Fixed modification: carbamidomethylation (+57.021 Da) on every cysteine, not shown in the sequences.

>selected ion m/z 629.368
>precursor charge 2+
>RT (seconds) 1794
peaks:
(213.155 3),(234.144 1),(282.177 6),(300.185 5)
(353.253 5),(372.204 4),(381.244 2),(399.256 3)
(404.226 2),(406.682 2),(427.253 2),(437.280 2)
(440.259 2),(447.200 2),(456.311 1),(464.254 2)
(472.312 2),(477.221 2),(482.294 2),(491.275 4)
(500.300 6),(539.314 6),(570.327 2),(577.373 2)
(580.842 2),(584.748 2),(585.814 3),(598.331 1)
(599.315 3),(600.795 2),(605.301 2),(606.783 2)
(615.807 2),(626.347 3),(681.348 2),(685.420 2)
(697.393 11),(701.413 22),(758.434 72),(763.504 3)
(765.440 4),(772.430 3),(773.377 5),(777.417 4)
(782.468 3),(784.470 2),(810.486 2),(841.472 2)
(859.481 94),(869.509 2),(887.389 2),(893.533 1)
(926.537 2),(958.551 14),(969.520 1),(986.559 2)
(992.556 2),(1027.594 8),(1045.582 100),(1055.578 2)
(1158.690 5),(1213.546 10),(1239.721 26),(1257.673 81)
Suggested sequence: VLSVTGPLSGISK (prob. 0.99)
Elemental formula: C56H100N14O18
Intensity explained: 59%
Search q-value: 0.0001
Source protein: K Homology domain-containing protein (PDIGIT_LOCUS6228, A0A9W4UE15)
Residues: 224-236
Species: Periconia digitata
What each peak is:
m/z 213.155: b_2
m/z 234.144: y_2
m/z 282.177: b_3-H2O
m/z 300.185: b_3
m/z 381.244: b_4-H2O
m/z 399.256: b_4
m/z 472.312: a_5
m/z 482.294: b_5-H2O
m/z 491.275: y_5
m/z 500.300: b_5
m/z 539.314: b_6-H2O
m/z 701.413: y_7
m/z 758.434: y_8
m/z 841.472: y_9-H2O
m/z 859.481: y_9
m/z 958.551: y_10
m/z 1045.582: y_11

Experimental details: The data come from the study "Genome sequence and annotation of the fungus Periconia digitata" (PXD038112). The sample analysed here came from Periconia digitata. Mycelium ground in liquid nitrogen, sequential Tris/NaCl/urea/guanidine extraction, reduction, alkylation, trypsin digestion, C18 cleanup; nanoUHPLC timsTOF Pro PASEF DDA, Aurora C18 column, 57 min gradient. Experimental condition: strain: Y3 (CNCM I-4278); material: mycelium. Enzymatic digestion was performed using trypsin. Note that the instrument was timsTOF Pro.